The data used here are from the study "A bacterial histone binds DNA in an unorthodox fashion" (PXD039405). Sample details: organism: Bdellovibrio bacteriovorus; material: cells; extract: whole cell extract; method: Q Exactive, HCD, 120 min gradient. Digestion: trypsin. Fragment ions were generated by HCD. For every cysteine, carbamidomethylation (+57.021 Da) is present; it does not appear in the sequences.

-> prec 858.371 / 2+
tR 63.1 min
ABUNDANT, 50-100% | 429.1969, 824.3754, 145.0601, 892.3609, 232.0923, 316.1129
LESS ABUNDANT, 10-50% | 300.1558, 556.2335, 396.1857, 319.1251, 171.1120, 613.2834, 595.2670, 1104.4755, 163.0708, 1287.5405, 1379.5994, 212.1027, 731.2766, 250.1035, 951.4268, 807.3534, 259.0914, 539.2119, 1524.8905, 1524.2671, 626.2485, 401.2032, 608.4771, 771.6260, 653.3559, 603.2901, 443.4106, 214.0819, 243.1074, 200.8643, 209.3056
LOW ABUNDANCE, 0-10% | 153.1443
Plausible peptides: {"LGEEPSPNPSNQESSGS": "secure, 99%"}
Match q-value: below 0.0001 | From protein: SpoVR family protein (B9G79_17170, A0A1Z3NCL0) | Position in protein: 493-509 | Observed mass: 1714.727 Da
Identified fragments: 163.0708 [y2], 250.1035 [y3], 892.3609 [y9], 1287.5405 [y13], 171.1120 [b2], 300.1558 [b3], 429.1969 [b4], 613.2834 [b6], 824.3754 [b8], 1379.5994 [b13], 145.0601 [y2-H2O], 232.0923 [y3-H2O], 319.1251 [y4-H2O], 595.2670 [b6-H2O], 807.3534 [b8-NH3], 401.2032 [a4], 212.1027 [int PN], 243.1074 [int NQ], 259.0914 [int EE], 316.1129 [int GEE], 396.1857 [int PSPN], 556.2335 [int PSNQE]